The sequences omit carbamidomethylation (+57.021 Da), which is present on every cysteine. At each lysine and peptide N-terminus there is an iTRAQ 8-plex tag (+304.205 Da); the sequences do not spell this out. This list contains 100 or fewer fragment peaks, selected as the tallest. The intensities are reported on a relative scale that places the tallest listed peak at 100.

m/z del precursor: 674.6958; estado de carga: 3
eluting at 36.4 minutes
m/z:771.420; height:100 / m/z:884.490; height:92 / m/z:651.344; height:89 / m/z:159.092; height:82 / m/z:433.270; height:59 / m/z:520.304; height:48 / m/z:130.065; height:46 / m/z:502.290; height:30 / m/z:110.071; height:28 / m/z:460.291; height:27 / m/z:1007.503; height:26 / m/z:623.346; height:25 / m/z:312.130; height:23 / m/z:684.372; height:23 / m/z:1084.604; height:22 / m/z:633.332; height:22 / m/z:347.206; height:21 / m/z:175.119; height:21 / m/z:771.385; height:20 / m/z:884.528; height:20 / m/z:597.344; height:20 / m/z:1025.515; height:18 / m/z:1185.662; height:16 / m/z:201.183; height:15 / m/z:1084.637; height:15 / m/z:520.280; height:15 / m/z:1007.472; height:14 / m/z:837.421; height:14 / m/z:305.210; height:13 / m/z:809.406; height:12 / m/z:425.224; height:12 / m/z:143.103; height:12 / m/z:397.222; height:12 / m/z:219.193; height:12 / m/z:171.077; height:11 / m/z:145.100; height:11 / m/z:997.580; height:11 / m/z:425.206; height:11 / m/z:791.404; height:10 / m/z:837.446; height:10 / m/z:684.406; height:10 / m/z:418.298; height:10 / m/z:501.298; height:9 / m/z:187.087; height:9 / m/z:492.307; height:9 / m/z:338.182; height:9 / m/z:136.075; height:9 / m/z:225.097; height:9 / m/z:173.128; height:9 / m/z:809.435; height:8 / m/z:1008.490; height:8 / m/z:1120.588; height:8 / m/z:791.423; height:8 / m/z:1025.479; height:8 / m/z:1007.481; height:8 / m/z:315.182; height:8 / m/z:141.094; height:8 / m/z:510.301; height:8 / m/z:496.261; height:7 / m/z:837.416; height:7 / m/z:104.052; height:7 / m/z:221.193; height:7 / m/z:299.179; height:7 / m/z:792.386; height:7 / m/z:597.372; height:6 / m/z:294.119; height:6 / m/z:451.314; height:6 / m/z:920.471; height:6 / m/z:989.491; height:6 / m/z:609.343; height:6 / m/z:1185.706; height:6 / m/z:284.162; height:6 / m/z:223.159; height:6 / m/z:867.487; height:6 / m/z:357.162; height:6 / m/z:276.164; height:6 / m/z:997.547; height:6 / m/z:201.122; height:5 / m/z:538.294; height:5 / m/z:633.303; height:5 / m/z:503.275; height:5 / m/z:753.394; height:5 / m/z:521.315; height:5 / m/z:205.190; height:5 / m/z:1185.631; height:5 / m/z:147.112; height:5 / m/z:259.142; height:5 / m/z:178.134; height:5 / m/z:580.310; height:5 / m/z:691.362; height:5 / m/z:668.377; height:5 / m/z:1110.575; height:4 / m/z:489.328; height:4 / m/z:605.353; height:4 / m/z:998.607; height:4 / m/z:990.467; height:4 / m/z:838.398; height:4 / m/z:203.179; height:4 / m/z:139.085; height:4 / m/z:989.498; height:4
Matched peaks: 175.119: y(1) +R, 276.164: y(2) +T, 347.206: y(3) +A, 460.291: y(4) +L, 597.344: y(5) +H, 299.179: y(5)(2+), 684.372: y(6) +S, 771.420: y(7) +S, 884.490: y(8) +I, 997.580: y(9) +I, 1084.604: y(10) +S, 1185.662: y(11) +T, 433.270: b(1) +Q, 520.304: b(2) +S, 651.344: b(3) +M, 837.421: b(4) +W, 1025.515: b(6) +TS, 259.142: y(2)-NH3, 580.310: y(5)-NH3, 753.394: y(7)-H2O, 502.290: b(2)-H2O, 503.275: b(2)-NH3, 633.332: b(3)-H2O, 920.471: b(5)-H2O, 1007.503: b(6)-H2O, 1008.490: b(6)-NH3, 1120.588: b(7)-H2O, 492.307: a(2), 623.346: a(3), 173.128: internal SI-CO, 201.122: internal SI, 225.097: internal SH, 294.119: internal SSH-H2O, 312.130: internal SSH, 338.182: internal SHL, 104.052: immonium M, 110.071: immonium H, 159.092: immonium W, 305.210: intact tag
Assignment: QSMWTSIISSHLATR (almost certain)
Mods: only the fixed ones
Theoretical neutral mass: 2021.0671 Da
Matched intensity: 64%
Cleavages seen: 14 of 14
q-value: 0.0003
Organism: Felis catus
Observed mass: 2021.066 Da

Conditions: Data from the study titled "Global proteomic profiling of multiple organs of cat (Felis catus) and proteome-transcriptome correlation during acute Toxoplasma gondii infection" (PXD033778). The sample derives from Felis catus. Experimental condition: time: 7 days post-infection. The enzyme used for digestion was trypsin. Instrument = TripleTOF 5600.